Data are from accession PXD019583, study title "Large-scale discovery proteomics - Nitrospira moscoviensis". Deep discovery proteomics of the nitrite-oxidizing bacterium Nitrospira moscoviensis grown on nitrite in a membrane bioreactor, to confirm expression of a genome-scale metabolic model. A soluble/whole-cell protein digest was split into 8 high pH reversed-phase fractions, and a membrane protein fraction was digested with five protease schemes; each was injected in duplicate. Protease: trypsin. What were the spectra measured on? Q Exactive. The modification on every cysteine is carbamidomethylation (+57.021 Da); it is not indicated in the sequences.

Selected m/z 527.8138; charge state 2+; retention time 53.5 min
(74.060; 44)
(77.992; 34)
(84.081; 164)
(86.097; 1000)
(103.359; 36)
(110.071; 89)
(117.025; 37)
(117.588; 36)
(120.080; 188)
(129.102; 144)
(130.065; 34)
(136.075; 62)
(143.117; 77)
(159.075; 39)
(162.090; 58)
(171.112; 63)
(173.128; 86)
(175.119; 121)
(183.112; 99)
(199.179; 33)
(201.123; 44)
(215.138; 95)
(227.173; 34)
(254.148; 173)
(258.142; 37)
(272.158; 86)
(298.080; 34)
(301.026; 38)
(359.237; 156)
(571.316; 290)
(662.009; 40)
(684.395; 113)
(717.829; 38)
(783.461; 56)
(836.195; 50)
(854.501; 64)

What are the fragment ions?
175.12  y1
359.24  y3
571.32  y5
684.40  y6
783.46  y7
854.50  y8
201.12  b2
272.16  b3
183.11  b2-18
254.15  b3-18
173.13  a2
143.12  int. AV-28
159.08  int. SA
171.11  int. AV
258.14  int. SAV
86.10  imm L/I

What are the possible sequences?
LSAVIPDAIR
Confidence: very high, 99%
Other candidates: nothing close